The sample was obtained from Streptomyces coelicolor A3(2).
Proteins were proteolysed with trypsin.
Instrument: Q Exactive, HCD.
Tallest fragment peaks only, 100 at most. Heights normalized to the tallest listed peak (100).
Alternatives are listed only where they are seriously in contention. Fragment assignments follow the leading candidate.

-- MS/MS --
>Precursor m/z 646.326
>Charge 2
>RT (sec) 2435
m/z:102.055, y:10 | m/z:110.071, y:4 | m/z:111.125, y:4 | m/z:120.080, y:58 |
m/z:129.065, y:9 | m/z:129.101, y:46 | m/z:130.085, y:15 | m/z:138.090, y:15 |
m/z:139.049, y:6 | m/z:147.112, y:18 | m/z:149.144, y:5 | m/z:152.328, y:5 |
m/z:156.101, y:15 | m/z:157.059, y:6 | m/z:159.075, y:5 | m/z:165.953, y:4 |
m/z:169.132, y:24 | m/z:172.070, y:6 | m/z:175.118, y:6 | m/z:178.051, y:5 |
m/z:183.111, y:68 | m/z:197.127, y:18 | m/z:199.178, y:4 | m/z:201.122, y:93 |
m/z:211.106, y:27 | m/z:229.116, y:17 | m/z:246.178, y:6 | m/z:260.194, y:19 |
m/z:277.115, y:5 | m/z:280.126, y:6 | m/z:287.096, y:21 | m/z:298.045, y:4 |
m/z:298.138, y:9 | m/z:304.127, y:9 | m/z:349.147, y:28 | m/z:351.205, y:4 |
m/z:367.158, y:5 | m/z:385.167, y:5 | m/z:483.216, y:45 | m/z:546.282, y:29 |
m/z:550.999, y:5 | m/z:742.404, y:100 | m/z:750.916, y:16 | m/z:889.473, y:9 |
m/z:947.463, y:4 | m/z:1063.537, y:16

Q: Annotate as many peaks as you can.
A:
ion	m/z
y1	147.11
y2	260.19
y5	546.28
y7	742.40
y8	889.47
y10	1063.54
b2	229.12
y1-H2O	129.10
y1-NH3	130.09
b2-H2O	211.11
b3-H2O	298.14
b4-H2O	385.17
a1	102.06
a2	201.12
internal-PV-CO	169.13
internal-GN	172.07
internal-PV	197.13
internal-GND	287.10
internal-PVGND	483.22
imm(F)	120.08

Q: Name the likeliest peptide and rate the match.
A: EVSSFPVGNDIK
Estimated confidence: 99%
Next best: none

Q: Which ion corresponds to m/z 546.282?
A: You are looking at y5 at m/z 546.282, which corresponds to the last 5 residues (GNDIK), charge 1+.

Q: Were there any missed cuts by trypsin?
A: There are none.

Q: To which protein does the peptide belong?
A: DNA topoisomerase 1 (topA, Q9X909), residues 635 to 646.